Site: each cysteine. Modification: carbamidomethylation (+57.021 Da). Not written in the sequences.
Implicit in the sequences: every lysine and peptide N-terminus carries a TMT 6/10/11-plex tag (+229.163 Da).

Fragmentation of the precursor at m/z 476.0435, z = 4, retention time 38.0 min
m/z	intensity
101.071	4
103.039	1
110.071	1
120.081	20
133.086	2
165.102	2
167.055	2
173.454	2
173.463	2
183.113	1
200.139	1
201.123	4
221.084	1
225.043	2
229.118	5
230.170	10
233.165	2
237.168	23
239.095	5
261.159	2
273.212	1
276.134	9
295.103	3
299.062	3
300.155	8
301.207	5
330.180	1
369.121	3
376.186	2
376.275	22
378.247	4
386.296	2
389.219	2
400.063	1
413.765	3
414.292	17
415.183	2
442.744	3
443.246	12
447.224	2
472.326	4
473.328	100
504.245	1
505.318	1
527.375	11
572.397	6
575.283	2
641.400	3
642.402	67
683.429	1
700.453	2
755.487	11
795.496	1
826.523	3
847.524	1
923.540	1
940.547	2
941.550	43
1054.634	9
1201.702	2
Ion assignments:
- y1, 376.275
- y2, 473.328
- y2++, 237.168
- y3, 572.397
- y4, 700.453
- y5, 847.524
- b1, 301.207
- b2, 414.292
- b3, 527.375
- b4, 642.402
- b5, 755.487
- b6, 826.523
- b7, 941.550
- b8, 1054.634
- b9, 1201.702
- y4-NH3, 683.429
- b7-H2O, 923.540
- a1, 273.212
- a2, 386.296
- internal LD-CO, 201.123
- internal LD, 229.118
- internal LF-CO, 233.165
- internal LF, 261.159
- internal FQ, 276.134
- internal DIA, 300.155
- internal DLF, 376.186
- internal LFQ, 389.219
- internal DIAD, 415.183
- internal ADLF, 447.224
- internal DLFQ, 504.245
- immonium Q, 101.071
- immonium F, 120.081
- whole tag, 230.170
Top hit: ALLDIADLFQVPK (confident, 99%)
Calculated monoisotopic mass: 1900.1439 Da
Matched intensity: 85%
Backbone bonds with an ion: 12 of 12
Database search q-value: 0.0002
Source protein: Carnitine O-palmitoyltransferase 1, muscle isoform (CPT1B, Q92523)
Neutral mass: 1900.145 Da

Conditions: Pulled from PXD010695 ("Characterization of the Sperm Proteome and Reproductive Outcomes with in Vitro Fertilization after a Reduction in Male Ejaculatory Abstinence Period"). Source species: Homo sapiens. Conditions of this sample: material: sperm from semen; clinical group: normal. Cleavage enzyme: trypsin. Spectra were recorded on Orbitrap Fusion using HCD fragmentation.